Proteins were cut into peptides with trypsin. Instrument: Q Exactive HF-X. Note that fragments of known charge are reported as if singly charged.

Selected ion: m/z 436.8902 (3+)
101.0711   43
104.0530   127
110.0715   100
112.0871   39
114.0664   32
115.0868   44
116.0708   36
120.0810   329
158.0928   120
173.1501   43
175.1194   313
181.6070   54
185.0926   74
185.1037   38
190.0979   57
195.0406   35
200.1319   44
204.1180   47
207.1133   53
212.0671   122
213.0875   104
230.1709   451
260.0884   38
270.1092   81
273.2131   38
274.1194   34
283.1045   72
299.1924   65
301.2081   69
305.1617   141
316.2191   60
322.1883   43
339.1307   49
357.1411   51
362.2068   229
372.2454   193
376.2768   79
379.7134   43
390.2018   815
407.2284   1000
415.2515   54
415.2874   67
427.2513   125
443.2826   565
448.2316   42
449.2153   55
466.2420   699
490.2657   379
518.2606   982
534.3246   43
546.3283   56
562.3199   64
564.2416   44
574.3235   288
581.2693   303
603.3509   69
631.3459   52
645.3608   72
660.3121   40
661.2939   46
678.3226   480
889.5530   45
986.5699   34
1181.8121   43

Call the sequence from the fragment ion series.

The precursor ion at m/z 436.8902 carries charge 3+, so its neutral mass is 1307.649 Da.

y ions: C-terminus first, starting mass water plus a proton (19.018):
y1 175.1194: +156.1016 = R
y2 322.1883: +147.0689 = F
y4 466.2420: +144.0537 = a mass that would fit G + S
y5 581.2693: +115.0273 = D
y6 678.3226: +97.0533 = P
Taking the last y ion from MH+ leaves 630.33 = a gap (residues unknown)

b ions: N-terminus first, starting mass one proton (1.007):
b1 390.2018: +389.1945 = C(+57.02) with the terminal +229.16
b2 518.2606: +128.0588 = Q
b3 631.3459: +113.0853 = L/I

Reading, N- to C-terminus: (tmt)-C(cam)QLPD<144.0537>FR (unresolved stretches are given as masses). I and L are not distinguished.

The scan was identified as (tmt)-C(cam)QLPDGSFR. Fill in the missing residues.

144.0537 Da is GS, whose residues add up to 144.053.
Its calculated mass is 1307.650 Da, and the precursor gives 1307.649.

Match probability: 99%
Fragment assignments: 101.0711: imm. Q; 112.0871: imm. R-NH3; 120.0810: imm. F; 158.0928: y1-NH3+; 175.1194: y1+; 185.0926: int PD-CO; 213.0875: int PD; 230.1709: tag ion; 260.0884: int DGS; 270.1092: int PDG; 305.1617: y2-NH3+; 322.1883: y2+; 357.1411: int PDGS; 362.2068: a1+; 390.2018: b1+; 448.2316: y4-H2O+; 449.2153: y4-NH3+; 466.2420: y4+; 490.2657: a2+; 518.2606: b2+; 564.2416: y5-NH3+; 581.2693: y5+; 603.3509: a3+; 631.3459: b3+; 660.3121: y6-H2O+; 661.2939: y6-NH3+; 678.3226: y6+